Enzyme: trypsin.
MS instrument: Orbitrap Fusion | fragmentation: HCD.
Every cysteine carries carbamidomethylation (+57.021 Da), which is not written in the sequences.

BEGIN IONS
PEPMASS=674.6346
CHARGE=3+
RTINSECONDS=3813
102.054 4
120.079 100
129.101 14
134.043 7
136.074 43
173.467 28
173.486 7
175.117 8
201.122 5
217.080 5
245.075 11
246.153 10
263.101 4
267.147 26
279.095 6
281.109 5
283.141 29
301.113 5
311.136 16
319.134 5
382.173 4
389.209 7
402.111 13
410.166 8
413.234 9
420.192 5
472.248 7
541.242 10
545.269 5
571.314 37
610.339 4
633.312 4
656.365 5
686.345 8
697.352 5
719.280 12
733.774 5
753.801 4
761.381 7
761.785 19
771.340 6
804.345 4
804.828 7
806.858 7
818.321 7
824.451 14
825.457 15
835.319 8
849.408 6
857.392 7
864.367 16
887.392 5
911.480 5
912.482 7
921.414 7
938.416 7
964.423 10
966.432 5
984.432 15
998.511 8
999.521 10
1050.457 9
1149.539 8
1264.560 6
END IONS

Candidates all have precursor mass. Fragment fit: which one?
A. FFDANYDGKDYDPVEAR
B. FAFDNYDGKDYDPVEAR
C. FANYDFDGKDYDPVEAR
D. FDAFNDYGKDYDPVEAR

It's A: FFDANYDGKDYDPVEAR. Matched ions (b and y): 12 for A, 9 for B, 8 for C and 9 for D.

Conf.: 99%
Peak assignments:
  120.079 immonium F
  136.074 immonium Y
  571.314 y5
  267.147 a2
  864.367 y15²⁺
  964.423 y8
  246.153 y2
  1149.539 y10
  686.345 y6
  410.166 b3
  175.117 y1
  806.858 y14²⁺
  279.095 YD internal
  771.340 y13²⁺
  1264.560 y11
  849.408 y7
  301.113 DAN internal
  382.173 a3
  102.054 immonium E
  263.101 FD internal